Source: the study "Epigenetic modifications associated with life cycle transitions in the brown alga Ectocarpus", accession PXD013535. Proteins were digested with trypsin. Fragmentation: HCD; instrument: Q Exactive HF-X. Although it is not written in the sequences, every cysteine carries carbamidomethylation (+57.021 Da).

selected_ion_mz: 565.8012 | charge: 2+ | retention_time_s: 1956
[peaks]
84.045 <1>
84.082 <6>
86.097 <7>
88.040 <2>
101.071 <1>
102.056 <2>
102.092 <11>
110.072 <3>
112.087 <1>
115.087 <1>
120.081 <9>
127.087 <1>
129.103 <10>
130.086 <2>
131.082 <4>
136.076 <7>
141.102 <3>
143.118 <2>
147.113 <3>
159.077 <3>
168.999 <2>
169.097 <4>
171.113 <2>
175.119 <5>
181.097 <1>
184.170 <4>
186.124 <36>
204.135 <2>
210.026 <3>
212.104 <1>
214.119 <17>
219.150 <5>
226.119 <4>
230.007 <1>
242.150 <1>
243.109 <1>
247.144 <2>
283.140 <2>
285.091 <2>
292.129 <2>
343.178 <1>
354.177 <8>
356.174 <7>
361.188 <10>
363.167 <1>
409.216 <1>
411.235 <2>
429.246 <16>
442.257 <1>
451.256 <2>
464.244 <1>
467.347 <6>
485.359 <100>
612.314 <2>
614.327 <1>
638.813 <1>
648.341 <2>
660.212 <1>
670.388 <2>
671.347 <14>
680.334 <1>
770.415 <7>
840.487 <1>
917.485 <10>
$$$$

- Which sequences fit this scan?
  1. NVFVGGQPQGK | near certain

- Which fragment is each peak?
  84.05 → imm Q-NH3
84.08 → imm K-NH3
101.07 → imm Q
120.08 → imm F
129.10 → y1-H2O
130.09 → y1-NH3
147.11 → y1
186.12 → a2
204.14 → y2
214.12 → b2
243.11 → int GGQ
283.14 → int GQP
343.18 → b3-H2O
354.18 → int QPQ
361.19 → b3
411.24 → y4-H2O
429.25 → y4
614.33 → y6
671.35 → y7
770.42 → y8
917.49 → y9

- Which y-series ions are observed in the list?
  y1, y2, y4, y6, y7, y8 and y9.

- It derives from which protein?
  Uncharacterized protein (Esi_0367_0013, D7FZG1), residues 49 to 59.